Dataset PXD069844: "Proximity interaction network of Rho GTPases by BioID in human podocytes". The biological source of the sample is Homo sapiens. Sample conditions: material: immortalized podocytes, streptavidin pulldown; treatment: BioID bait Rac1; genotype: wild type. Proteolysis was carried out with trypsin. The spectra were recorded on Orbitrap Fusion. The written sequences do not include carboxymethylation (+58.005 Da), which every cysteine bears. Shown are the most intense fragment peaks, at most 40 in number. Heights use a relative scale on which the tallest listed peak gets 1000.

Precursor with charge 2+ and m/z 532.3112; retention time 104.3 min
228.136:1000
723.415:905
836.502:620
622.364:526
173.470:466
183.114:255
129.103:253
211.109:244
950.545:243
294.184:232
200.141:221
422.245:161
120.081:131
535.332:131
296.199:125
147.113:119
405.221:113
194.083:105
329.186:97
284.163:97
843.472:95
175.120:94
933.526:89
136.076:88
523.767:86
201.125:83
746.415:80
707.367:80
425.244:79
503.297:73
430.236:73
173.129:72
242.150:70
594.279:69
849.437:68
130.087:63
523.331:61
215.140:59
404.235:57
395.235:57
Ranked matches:
* LNITSLQFK (0.99)
Formula: C49H82N12O14
Error: +0.5 ppm
Intensity explained: 77%
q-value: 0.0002
From protein: DNA-directed RNA polymerase I subunit RPA43 (POLR1F, Q3B726)
Organism: Homo sapiens
Residues whose order the peaks leave open: none
Assigned peaks: 120.08 -> imm(F); 129.10 -> y1-H2O; 130.09 -> y1-NH3; 147.11 -> y1; 173.13 -> SL-CO internal; 183.11 -> SL-H2O internal; 200.14 -> a2; 201.13 -> SL internal; 211.11 -> b2-NH3; 215.14 -> IT internal; 228.14 -> b2; 294.18 -> y2; 329.19 -> NIT internal; 404.24 -> y3-H2O; 405.22 -> y3-NH3; 422.25 -> y3; 425.24 -> b4-NH3; 430.24 -> TSLQ internal; 535.33 -> y4; 622.36 -> y5; 723.42 -> y6; 836.50 -> y7; 933.53 -> y8-NH3; 950.55 -> y8